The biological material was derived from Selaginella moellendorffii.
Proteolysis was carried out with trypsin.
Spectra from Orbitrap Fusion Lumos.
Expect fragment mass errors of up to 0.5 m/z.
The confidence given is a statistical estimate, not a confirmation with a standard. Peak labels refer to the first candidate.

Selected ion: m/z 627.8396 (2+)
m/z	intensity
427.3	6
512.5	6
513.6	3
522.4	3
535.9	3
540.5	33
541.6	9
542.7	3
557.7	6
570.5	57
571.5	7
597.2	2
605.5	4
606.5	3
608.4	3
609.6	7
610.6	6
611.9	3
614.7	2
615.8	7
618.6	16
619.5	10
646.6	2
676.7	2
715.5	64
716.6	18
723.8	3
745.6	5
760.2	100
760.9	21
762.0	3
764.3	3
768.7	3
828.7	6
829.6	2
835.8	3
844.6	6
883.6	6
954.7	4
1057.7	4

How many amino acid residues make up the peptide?
It contains 11 residues.

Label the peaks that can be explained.
b4	427.3
a5	512.5
b5-H2O	522.4
b5	540.5
b5 13C	541.6
a6	609.6
y5	618.6
y6	715.5
y6 13C	716.6
y7	828.7
y7 13C	829.6

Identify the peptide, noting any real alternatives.
LAELIPGEQER - 0.95

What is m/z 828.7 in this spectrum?
The m/z 828.7 peak is y7, meaning the last 7 residues (IPGEQER), charge 1+.